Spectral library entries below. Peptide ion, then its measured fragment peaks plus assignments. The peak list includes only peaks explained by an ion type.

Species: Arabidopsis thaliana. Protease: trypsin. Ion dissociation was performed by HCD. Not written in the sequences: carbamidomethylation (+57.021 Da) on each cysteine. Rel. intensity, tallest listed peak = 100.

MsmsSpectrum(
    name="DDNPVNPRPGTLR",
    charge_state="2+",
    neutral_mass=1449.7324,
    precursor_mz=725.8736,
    mz_array=np.array([158.093, 175.119, 231.061, 288.204, 311.172, 345.103, 390.231, 398.742, 442.157, 447.248, 455.766, 543.325, 545.312, 553.826, 602.334, 610.848, 668.360, 716.869, 717.366, 779.453, 893.496, 908.429, 992.567, 1089.614, 1248.626, 1276.618]),
    intensity_array=np.array([3, 21, 4, 4, 10, 9, 3, 7, 7, 3, 3, 13, 6, 14, 11, 100, 33, 5, 13, 27, 18, 5, 4, 7, 7, 3]),
    label=["y1-NH3", "y1", "b2", "y2", "internal NPV", "b3", "y7-NH3²⁺", "y7²⁺", "b4", "y8-NH3²⁺", "y8²⁺", "y5", "y10-NH3²⁺", "y10²⁺", "y11-NH3²⁺", "y11²⁺", "y12²⁺", "prec-H2O²⁺", "prec-NH3²⁺", "y7-NH3", "y8-NH3", "b8", "y9-NH3", "y10-NH3", "a12", "b12"]
)
Certainty: very strong

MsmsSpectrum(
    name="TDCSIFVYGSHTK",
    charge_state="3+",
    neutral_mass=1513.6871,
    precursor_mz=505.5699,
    mz_array=np.array([129.102, 133.043, 136.075, 147.113, 189.087, 217.082, 248.161, 264.108, 282.121, 343.143, 348.189, 361.154, 367.209, 377.113, 383.167, 385.219, 445.183, 446.134, 464.144, 472.251, 511.263, 529.272, 559.220, 674.327, 692.336, 773.386, 791.402, 920.465, 938.476]),
    intensity_array=np.array([20, 21, 86, 15, 9, 22, 12, 10, 10, 25, 8, 17, 22, 14, 10, 22, 15, 21, 12, 12, 23, 61, 21, 26, 100, 8, 34, 8, 26]),
    label=["y1-H2O", "C(cam) immonium", "Y immonium", "y1", "a2", "b2", "y2", "internal GSH-H2O", "internal GSH", "internal CSI-H2O", "internal SIF", "internal CSI", "y3-H2O", "b3", "internal GSHT", "y3", "internal YGSH", "b4-H2O", "b4", "y4", "y5-H2O", "y5", "b5-H2O", "y6-H2O", "y6", "y7-H2O", "y7", "y8-H2O", "y8"]
)
Certainty: very strong